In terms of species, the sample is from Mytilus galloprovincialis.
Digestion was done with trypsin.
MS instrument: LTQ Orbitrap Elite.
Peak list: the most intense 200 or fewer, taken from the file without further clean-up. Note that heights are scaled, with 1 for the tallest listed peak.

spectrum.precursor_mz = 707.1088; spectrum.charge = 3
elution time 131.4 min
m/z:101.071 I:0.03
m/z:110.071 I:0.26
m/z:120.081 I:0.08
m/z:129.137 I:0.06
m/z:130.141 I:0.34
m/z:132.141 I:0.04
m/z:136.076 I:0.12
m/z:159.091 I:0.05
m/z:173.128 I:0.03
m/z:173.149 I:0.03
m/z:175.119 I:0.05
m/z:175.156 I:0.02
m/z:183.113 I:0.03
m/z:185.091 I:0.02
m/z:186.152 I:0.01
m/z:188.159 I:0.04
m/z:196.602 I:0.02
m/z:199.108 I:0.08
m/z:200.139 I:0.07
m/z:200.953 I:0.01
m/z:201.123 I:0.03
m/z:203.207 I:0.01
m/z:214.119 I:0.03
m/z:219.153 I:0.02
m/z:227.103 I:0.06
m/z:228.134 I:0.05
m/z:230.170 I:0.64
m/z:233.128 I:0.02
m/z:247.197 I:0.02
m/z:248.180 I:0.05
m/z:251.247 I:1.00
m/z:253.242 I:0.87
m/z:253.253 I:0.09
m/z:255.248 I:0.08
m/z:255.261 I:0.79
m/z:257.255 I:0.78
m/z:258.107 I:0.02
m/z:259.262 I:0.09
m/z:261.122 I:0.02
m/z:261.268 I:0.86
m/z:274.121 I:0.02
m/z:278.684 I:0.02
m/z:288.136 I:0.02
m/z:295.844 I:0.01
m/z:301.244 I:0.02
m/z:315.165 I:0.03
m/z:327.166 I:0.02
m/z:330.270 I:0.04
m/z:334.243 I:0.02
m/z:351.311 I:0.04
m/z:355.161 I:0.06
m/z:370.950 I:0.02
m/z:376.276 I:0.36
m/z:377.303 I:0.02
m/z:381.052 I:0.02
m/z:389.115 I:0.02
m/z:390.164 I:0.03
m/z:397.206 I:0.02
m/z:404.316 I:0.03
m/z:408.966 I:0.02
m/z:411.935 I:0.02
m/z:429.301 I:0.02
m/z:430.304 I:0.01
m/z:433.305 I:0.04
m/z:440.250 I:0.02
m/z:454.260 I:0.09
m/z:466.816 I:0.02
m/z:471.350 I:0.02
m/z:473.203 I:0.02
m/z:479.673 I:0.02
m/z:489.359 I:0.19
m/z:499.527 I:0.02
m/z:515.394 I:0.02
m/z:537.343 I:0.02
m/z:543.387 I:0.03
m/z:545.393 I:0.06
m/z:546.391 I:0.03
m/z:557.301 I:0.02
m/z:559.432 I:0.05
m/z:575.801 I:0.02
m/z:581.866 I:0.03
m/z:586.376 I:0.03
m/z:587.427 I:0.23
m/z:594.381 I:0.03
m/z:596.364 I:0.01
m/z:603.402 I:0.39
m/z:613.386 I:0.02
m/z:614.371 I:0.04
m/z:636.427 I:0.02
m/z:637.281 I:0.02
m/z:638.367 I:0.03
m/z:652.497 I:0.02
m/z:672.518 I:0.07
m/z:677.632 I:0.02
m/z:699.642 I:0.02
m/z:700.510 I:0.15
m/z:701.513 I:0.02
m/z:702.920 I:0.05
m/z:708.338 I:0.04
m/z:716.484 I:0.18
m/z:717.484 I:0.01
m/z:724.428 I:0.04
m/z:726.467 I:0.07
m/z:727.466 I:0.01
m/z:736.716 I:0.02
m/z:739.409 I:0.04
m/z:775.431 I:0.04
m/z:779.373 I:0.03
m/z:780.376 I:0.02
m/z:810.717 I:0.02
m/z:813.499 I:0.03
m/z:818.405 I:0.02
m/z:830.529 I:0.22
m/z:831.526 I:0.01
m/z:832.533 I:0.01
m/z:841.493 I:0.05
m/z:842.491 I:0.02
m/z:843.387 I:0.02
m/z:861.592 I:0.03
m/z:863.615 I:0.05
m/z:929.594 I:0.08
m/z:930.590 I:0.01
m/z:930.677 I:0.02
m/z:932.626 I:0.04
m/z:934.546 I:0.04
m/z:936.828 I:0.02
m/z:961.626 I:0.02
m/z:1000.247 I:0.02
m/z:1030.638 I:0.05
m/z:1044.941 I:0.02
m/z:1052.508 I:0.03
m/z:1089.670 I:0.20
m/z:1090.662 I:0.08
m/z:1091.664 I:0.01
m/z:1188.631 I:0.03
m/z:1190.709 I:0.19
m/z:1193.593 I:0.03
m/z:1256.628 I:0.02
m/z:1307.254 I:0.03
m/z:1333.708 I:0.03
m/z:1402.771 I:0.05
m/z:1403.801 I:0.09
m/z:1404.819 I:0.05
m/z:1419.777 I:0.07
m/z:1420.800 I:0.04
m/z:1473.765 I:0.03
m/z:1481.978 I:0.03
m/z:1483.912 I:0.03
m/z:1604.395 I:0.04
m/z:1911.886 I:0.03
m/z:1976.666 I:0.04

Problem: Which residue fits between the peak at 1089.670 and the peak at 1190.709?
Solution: That is a gap of 101.039, so it matches threonine (T) (residue mass 101.048).

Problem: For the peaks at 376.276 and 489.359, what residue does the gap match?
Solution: Gap: 113.083 | Match: leucine or isoleucine (L/I) | Residue mass: 113.084

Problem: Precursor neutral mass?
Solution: It is 2118.305 Da, since (m/z − 1.00728) × 3 gives that value.

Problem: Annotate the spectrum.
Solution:
reporter ion 129.137
reporter ion 130.141
Y immonium 136.076
intact tag 230.170
internal-TVN 315.165
y1 376.276
internal-PYE 390.164
y2-H2O 471.350
y2 489.359
a1 559.432
y3-NH3 586.376
b1 587.427
y3 603.402
a2 672.518
b2 700.510
b2 iso1 701.513
y4 716.484
y4 iso1 717.484
y5-NH3 813.499
y5 830.529
y5 iso1 831.526
y5 iso2 832.533
y6 929.594
y6 iso1 930.590
y7 1030.638
b5 1089.670
b6 1190.709
y10-NH3 1402.771

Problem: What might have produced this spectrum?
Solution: (tmt)-K(tmt)IPYETVNINLK(tmt)
P(correct): 0.99
Lower-ranked matches: none

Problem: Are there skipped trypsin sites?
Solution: Missed after K1; count 1.

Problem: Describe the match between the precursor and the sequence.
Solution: The computed m/z is 707.1080; the error is therefore +1.2 ppm.